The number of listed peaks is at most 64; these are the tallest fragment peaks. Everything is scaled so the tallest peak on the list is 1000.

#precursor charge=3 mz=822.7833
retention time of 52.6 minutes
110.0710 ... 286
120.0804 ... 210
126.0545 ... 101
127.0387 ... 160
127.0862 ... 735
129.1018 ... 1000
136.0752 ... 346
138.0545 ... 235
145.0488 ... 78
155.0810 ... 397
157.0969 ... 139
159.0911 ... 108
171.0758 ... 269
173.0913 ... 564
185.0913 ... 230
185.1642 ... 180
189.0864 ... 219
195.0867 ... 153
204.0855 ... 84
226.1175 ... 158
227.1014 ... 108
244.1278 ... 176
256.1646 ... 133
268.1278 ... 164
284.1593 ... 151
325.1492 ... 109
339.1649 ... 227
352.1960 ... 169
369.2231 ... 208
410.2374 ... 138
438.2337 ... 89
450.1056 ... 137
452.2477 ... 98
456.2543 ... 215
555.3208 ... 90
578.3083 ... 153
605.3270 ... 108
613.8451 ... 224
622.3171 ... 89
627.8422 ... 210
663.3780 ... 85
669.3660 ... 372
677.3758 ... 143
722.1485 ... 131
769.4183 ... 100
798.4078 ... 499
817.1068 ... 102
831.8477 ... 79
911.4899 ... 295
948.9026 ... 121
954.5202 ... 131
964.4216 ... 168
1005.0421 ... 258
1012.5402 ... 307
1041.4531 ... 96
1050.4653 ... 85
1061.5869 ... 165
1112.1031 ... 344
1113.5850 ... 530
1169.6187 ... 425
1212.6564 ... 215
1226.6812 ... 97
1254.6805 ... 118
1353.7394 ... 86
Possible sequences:
* KDTLTSRPAQGVVTTLENVSPPR, probability 99%
Modifications: none | Molecular formula: C105H180N32O36 | Monoisotopic mass: 2465.3238 Da | Precursor error: +1.7 ppm | Cleavages seen: 15 of 22 | Protein's organism: Homo sapiens | Order taken from the database: S6-G11, P21-R23
Annotated peaks: 129.1018 -> int(GV-CO), 173.0913 -> b3++, 1113.5850 -> y10, 798.4078 -> y7, 1169.6187 -> y22++, 669.3660 -> y6, 1112.1031 -> y21++, 1012.5402 -> y9, 911.4899 -> y8, 171.0758 -> int(TS-H2O), 1005.0421 -> y19++, 185.0913 -> int(SP), 189.0864 -> int(TS), 1212.6564 -> y11, 456.2543 -> y4, 627.8422 -> b12++, 369.2231 -> y3, 244.1278 -> b2, 352.1960 -> y3-NH3, 1061.5869 -> y20++, 226.1175 -> b2-H2O, 578.3083 -> b11++, 284.1593 -> int(VSP), 677.3758 -> b13++, 157.0969 -> int(GV), 256.1646 -> int(GVV), 954.5202 -> y18++, 1254.6805 -> b12, 227.1014 -> b2-NH3, 817.1068 -> p-NH3+++, 769.4183 -> b15-H2O++, 1226.6812 -> a12, 555.3208 -> y5, 1353.7394 -> b13

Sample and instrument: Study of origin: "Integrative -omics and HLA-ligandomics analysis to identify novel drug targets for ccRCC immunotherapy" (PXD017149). Organism(s): Homo sapiens. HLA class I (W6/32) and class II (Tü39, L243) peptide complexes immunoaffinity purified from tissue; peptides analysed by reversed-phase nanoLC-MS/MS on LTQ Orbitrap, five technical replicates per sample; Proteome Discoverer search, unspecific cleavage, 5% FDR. No enzymatic digestion preceded the measurement of these peptides. MS2 spectra: HCD, acquired on LTQ Orbitrap.